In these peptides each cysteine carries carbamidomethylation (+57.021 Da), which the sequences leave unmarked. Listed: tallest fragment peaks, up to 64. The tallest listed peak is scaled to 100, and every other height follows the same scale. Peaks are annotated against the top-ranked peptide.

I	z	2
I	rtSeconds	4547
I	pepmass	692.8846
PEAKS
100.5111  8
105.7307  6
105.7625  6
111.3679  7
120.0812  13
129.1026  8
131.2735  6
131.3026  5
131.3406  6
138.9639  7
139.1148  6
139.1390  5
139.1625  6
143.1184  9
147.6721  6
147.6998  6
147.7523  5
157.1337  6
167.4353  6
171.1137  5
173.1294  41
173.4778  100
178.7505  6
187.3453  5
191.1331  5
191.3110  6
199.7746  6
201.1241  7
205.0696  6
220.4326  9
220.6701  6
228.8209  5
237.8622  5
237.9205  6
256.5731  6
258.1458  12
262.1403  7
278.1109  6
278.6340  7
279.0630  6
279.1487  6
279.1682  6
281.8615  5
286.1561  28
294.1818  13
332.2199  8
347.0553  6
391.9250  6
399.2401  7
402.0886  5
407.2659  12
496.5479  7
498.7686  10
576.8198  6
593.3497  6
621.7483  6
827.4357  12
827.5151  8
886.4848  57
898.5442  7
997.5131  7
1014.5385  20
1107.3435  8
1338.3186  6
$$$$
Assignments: 886.4848 is y7+, 1014.5385 is y8+, 201.1241 is b2+, 258.1458 is b3+, 997.5131 is y8-NH3+, 498.7686 is y8-H2O++, 173.1294 is a2+
First choice: SIGIQPDIILCR (fairly high)
Modifications: only the fixed ones
Molecular formula: C60H105N17O18S
Precursor error: +0.2 ppm
Explained intensity: 24%
Backbone bonds with an ion: 4 of 11
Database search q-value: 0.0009
From protein: CTP synthase (pyrG, Q72BL2)
Taxon: Nitratidesulfovibrio vulgaris
Measured neutral mass: 1383.755 Da

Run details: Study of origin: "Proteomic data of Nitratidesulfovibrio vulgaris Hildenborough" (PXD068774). Organism: Nitratidesulfovibrio vulgaris str. Hildenborough. Experimental condition: strain: Hildenborough DSM 644; material: whole cell pellet; treatment: no sulfamethoxazole; dose: 0 µM; medium: hydrogen, acetate, sulfate; time: day 31, late stationary phase; extract: tryptic digest of crude extract. Protease used: trypsin. Acquisition details: instrument Orbitrap Fusion, fragmentation HCD.